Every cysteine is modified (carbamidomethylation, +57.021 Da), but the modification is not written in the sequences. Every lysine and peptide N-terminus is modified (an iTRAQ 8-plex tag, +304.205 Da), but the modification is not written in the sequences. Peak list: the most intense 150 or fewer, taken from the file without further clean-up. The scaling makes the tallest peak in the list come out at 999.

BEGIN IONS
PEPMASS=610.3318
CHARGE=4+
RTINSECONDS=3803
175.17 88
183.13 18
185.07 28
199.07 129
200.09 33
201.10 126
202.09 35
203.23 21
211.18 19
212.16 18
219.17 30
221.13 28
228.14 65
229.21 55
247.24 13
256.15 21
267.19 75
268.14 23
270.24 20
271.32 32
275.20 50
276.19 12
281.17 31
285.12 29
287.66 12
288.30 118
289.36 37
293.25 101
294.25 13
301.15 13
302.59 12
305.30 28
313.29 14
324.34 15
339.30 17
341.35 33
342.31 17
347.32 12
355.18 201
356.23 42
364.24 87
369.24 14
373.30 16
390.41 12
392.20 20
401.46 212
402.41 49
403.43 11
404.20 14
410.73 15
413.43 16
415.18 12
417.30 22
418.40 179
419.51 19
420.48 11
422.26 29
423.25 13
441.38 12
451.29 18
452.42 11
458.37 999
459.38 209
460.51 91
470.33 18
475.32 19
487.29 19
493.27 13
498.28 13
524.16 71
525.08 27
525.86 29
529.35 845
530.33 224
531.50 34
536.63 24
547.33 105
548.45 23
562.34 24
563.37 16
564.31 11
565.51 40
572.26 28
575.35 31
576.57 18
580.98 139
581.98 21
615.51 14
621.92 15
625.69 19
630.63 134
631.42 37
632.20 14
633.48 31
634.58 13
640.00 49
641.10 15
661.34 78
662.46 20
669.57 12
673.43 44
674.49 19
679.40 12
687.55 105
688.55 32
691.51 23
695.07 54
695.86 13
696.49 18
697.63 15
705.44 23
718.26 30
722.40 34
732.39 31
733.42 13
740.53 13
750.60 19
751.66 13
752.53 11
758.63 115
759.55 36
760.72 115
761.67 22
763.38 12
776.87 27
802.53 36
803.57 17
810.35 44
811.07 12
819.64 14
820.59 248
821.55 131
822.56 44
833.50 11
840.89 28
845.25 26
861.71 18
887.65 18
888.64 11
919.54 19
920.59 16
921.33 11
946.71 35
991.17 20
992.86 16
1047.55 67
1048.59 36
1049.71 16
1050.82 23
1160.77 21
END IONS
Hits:
1. LEGSEVQLVEYEASAAGLIR | 99%
Modifications: only the fixed ones
Elemental formula: C100[13C]7H176N27[15N]O36
Monoisotopic mass: 2437.3007 Da
Bond coverage: 15 of 19
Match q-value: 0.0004
Peak annotations: [(175.17, "y1+"), (288.30, "y2+"), (401.46, "y3+"), (402.41, "y3+ 13C"), (418.40, "b1+"), (419.51, "b1+ 13C"), (458.37, "y4+"), (459.38, "y4+ 13C"), (525.86, "y10++"), (529.35, "y5+"), (530.33, "y5+ 13C"), (547.33, "b2+"), (548.45, "b2+ 13C"), (580.98, "b8++"), (640.00, "y12++"), (673.43, "b4-H2O+"), (674.49, "b4-H2O+ 13C"), (687.55, "y7+"), (688.55, "y7+ 13C"), (691.51, "b4+"), (758.63, "y8+"), (759.55, "y8+ 13C"), (760.72, "y14++"), (802.53, "b5-H2O+"), (803.57, "b5-H2O+ 13C"), (820.59, "b5+"), (821.55, "b5+ 13C"), (1047.55, "b7+"), (1048.59, "b7+ 13C"), (1160.77, "b8+")]

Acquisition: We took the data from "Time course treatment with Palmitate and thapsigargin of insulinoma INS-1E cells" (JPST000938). Derived from Rattus rattus. Conditions of this sample: material: INS-1E insulinoma cells; strain: INS-1E. Enzymatic digestion was performed using trypsin. Instrument = LTQ Orbitrap Velos; fragmentation = CID. MS2 resolution: low (0.5 m/z tolerance).